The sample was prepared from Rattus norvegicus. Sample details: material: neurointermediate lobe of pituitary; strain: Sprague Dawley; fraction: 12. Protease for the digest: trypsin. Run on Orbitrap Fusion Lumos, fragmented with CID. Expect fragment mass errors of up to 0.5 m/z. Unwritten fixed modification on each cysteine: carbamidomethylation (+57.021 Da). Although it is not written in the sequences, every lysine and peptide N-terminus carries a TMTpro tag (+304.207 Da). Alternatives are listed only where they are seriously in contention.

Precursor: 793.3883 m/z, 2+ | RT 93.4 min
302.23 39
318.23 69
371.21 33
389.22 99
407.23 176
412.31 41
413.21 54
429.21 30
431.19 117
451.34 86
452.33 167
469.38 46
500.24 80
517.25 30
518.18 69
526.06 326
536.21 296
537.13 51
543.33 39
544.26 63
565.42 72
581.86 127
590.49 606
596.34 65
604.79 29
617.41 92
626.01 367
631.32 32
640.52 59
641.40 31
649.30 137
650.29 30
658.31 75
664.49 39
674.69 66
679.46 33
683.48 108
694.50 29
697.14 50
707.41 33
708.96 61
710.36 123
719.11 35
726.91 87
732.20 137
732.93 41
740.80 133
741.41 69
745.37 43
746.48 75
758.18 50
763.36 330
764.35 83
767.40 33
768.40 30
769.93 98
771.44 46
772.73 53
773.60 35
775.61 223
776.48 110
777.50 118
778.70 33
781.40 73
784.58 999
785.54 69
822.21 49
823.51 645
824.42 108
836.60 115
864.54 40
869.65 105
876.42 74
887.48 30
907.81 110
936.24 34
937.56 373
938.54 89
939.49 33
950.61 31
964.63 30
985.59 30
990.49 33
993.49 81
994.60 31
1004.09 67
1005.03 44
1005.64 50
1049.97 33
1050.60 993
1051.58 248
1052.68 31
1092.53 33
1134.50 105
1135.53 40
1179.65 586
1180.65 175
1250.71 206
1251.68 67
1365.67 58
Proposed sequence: FGSNINLEADDS (secure, 99%)
Error: +1.8 ppm; Intensity explained: 54%; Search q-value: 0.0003; Precursor neutral mass: 1584.762 Da
Peak identities: 389.22 [y4-H2O], 407.23 [y4], 452.33 [b1], 518.18 [y5-H2O], 536.21 [y5], 537.13 [y5 iso1], 596.34 [b3], 631.32 [y6-H2O], 649.30 [y6], 650.29 [y6 iso1], 710.36 [b4], 745.37 [y7-H2O], 763.36 [y7], 764.35 [y7 iso1], 784.58 [precursor-H2O²⁺], 823.51 [b5], 824.42 [b5 iso1], 876.42 [y8], 937.56 [b6], 938.54 [b6 iso1], 990.49 [y9], 1050.60 [b7], 1051.58 [b7 iso1], 1134.50 [y11], 1135.53 [y11 iso1], 1179.65 [b8], 1180.65 [b8 iso1], 1250.71 [b9], 1251.68 [b9 iso1], 1365.67 [b10]